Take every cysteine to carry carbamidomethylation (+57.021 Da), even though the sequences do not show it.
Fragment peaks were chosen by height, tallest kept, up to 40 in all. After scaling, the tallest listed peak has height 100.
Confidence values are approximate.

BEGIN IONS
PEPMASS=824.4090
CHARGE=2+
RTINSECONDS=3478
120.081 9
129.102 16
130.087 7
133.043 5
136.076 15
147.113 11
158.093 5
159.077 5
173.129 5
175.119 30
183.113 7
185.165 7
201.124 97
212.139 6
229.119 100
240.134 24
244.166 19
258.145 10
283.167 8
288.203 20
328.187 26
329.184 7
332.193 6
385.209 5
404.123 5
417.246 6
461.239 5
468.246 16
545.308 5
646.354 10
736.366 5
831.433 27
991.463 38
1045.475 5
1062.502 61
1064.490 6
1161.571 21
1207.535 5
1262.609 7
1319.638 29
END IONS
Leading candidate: DLVLNQDNFQENAK
ID confidence: 90%
PTMs: none; Intensity explained: 41%; Bond coverage: 7 of 13; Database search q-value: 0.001; Protein match: Methyl-accepting chemotaxis protein (TDE_0850, Q73PE9); Protein positions: 234-247; Protein's organism: Treponema denticola; Precursor neutral mass: 1646.803 Da
Fragment annotation: 229.119 is b2; 201.124 is a2; 328.187 is b3; 129.102 is y1-H2O; 147.113 is y1; 120.081 is imm. F; 130.087 is y1-NH3; 332.193 is y3; 1207.535 is y10; 461.239 is y4; 736.366 is y6

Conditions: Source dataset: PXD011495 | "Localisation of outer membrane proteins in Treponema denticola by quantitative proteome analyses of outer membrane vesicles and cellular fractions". Source species: Treponema denticola ATCC 35405. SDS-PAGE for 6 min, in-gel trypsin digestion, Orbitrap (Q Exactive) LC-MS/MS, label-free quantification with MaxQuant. Sample details: strain: ATCC 35405. Protease for the digest: trypsin. Fragment spectra were generated by HCD and measured on Q Exactive.